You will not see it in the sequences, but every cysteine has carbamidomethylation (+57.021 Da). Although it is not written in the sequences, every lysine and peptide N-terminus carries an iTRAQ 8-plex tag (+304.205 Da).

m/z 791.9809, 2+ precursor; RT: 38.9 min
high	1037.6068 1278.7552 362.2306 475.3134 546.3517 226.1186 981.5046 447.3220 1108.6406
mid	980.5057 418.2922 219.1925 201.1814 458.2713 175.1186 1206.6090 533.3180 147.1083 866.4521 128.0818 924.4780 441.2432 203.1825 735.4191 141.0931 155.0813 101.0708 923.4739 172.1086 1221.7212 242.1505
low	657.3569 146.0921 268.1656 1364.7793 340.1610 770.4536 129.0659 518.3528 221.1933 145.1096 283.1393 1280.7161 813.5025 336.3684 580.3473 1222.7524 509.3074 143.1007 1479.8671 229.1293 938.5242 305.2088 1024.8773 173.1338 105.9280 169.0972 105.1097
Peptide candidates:
- GLAPGLIQAPVSR	near certain, 99%
Modifications: only the fixed ones; Calculated monoisotopic mass: 1581.9509 Da; Mass error: -2.3 ppm; Explained intensity: 53%; Bonds covered: 8 of 12; Source protein: Mitochondrial carrier protein (PCOR1329_LOCUS81173, A0ABN9Y2V0); Neutral mass: 1581.947 Da; Stretches of unproven order: P4-L6, Q8-A9, V11-S12
Annotated peaks: [(175.1186, "y1"), (458.2713, "y4"), (657.3569, "y6"), (770.4536, "y7"), (1037.6068, "y10"), (1108.6406, "y11"), (1221.7212, "y12"), (362.2306, "b1"), (475.3134, "b2"), (546.3517, "b3"), (813.5025, "b6"), (1222.7524, "b10"), (441.2432, "y4-17"), (447.3220, "a2"), (518.3528, "a3"), (155.0813, "PG internal"), (169.0972, "AP internal"), (226.1186, "APG internal"), (242.1505, "IQ internal"), (268.1656, "PGL internal"), (509.3074, "PGLIQ internal"), (101.0708, "imm. Q"), (305.2088, "whole tag")]

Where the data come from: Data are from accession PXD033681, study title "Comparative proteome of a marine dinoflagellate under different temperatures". The sample originates from Prorocentrum donghaiense. Conditions of this sample: material: cells; medium: K medium in filtered seawater (30 psu); itraq mix: 19, 22, 25 and 28 °C, two biological replicates each. The peptides result from digestion with trypsin. MS instrument: Q Exactive | fragmentation: HCD.